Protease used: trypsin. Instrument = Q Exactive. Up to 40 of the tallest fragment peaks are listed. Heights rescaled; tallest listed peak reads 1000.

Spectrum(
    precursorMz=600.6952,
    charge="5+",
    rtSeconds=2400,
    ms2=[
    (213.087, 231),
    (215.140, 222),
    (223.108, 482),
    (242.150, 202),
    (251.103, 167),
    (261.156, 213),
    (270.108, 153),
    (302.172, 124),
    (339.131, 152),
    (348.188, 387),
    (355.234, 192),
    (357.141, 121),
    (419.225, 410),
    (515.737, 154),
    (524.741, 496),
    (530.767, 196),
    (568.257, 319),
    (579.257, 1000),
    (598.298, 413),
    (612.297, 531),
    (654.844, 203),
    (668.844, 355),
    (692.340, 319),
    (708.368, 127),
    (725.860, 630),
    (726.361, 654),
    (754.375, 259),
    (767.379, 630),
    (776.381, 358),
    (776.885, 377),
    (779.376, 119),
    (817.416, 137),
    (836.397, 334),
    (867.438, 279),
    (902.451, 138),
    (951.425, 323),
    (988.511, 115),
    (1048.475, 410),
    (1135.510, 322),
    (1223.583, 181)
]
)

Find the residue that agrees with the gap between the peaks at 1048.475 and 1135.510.
A residue mass of 87.032, that of serine (S), matches the observed gap of 87.035.

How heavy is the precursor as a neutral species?
2998.440 Da [(m/z − 1.00728) × 5].

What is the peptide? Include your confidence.
- LQTDHIGHTGYINTVTISPDGSLC[+57.0215]ASGGK (very strong, 99%)

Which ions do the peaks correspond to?
213.087 → internal PD
215.140 → internal TI
242.150 → b2
261.156 → y3
270.108 → internal PDG
302.172 → internal TVT
348.188 → y4
357.141 → internal SPDG
419.225 → y5
515.737 → y11-H2O(2+)
524.741 → y11(2+)
530.767 → b10(2+)
568.257 → y12(2+)
579.257 → y6
612.297 → b11(2+)
668.844 → b12(2+)
692.340 → y7
708.368 → b6
725.860 → b13(2+)
726.361 → b13(2+) isotope
767.379 → b14-H2O(2+)
776.381 → b14(2+)
776.885 → b14(2+) isotope
779.376 → y8
836.397 → y9
867.438 → b16-H2O(2+)
902.451 → b8
951.425 → y10
1048.475 → y11
1135.510 → y12
1223.583 → b11

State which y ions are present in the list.
y3, y4, y5, y6, y7, y8, y9, y10, y11 and y12.